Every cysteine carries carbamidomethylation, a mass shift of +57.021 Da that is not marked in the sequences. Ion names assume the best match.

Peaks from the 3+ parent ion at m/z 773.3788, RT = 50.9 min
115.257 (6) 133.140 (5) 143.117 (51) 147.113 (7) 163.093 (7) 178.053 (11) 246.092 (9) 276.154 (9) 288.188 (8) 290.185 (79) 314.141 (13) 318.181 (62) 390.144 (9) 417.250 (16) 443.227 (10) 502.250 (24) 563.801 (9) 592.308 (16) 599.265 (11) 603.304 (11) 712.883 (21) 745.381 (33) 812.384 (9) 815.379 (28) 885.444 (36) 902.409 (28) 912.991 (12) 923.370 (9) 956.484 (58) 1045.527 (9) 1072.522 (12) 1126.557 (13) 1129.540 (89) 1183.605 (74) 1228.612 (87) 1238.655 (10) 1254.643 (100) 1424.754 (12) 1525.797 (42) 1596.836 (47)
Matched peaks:
- 885.44: y8
- 443.23: y8++
- 956.48: y9
- 1228.61: y12
- 502.25: b11++
- 1072.52: b23++
- 1129.54: b13-H2O
- 143.12: a2
Match: GLVHAAGPGQDSGSQAGSPPTRDR
Confidence in the match: 60%
Lower-ranked matches: n/a
Precursor neutral mass: 2317.115 Da

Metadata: The sample comes from Homo sapiens. Cell lysates digested with Lys-C/trypsin using phase-transfer surfactant protocol, peptides fractionated into eight SCX-StageTip fractions, desalted; nanoLC C18 (acetic acid/ACN gradient) on Orbitrap Fusion Lumos, HCD data-dependent MS2. Experimental condition: material: cultured cells; health: non-small cell lung cancer; strain: VMRC-LCD; extract: tryptic peptides, SCX-StageTip fractionated. Enzyme: trypsin. Data were collected on Orbitrap Fusion Lumos.